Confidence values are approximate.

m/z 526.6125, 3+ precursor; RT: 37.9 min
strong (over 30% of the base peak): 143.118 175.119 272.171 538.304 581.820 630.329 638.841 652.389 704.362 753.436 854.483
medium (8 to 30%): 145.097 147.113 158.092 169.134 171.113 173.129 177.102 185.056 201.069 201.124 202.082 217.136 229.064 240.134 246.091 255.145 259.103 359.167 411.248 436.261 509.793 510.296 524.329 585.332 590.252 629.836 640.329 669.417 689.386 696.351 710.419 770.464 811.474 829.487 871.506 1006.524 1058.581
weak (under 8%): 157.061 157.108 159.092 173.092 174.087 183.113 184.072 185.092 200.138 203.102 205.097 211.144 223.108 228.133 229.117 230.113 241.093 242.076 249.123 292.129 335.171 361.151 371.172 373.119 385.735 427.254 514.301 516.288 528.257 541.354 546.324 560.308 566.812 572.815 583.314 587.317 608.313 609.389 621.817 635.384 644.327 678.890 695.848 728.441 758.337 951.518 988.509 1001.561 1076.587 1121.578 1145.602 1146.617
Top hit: GLMNSGFTTQLRPR
Estimated confidence: 99%
Monoisotopic mass: 1576.8144 Da; Bond coverage: 11 of 13; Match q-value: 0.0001; From protein: Reticulon-like protein (MMYC01_201535, A0A175WEB2); Position in protein: 137-150; Species: Madurella mycetomatis; Residues whose order the peaks leave open: G1-L2, L11-R12
Identified fragments: 175.12 [y1], 272.17 [y2], 541.35 [y4], 669.42 [y5], 770.46 [y6], 385.74 [y6(2+)], 871.51 [y7], 436.26 [y7(2+)], 509.79 [y8(2+)], 538.30 [y9(2+)], 581.82 [y10(2+)], 638.84 [y11(2+)], 704.36 [y12(2+)], 171.11 [b2], 157.11 [y1-18], 158.09 [y1-17], 255.15 [y2-17], 411.25 [y3-17], 524.33 [y4-17], 652.39 [y5-17], 753.44 [y6-17], 854.48 [y7-17], 427.25 [y7-18(2+)], 1001.56 [y8-17], 1058.58 [y9-17], 1145.60 [y10-17], 572.82 [y10-18(2+)], 629.84 [y11-18(2+)], 630.33 [y11-17(2+)], 695.85 [y12-17(2+)], 143.12 [a2], 174.09 [int NS-28], 177.10 [int GF-28], 184.07 [int NS-18], 185.09 [int TT-18], 202.08 [int NS], 203.10 [int TT], 205.10 [int GF], 230.11 [int TQ], 241.09 [int NSG-18], 246.09 [int MN], 249.12 [int FT], 259.10 [int NSG], 292.13 [int SGF], 510.30 [y8(2+) iso1]

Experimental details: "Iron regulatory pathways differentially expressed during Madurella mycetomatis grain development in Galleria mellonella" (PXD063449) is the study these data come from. The sample originates from Madurella mycetomatis. Experimental condition: strain: MM55; material: mycelia; treatment: iron limitation; time: 7 days; medium: iron-deplete yeast nitrogen base with glucose and glutamine, pH 6.5; extract: SDS lysate, FASP tryptic digest. Proteins were cut into peptides with trypsin. How were the spectra acquired? On Q Exactive, using HCD.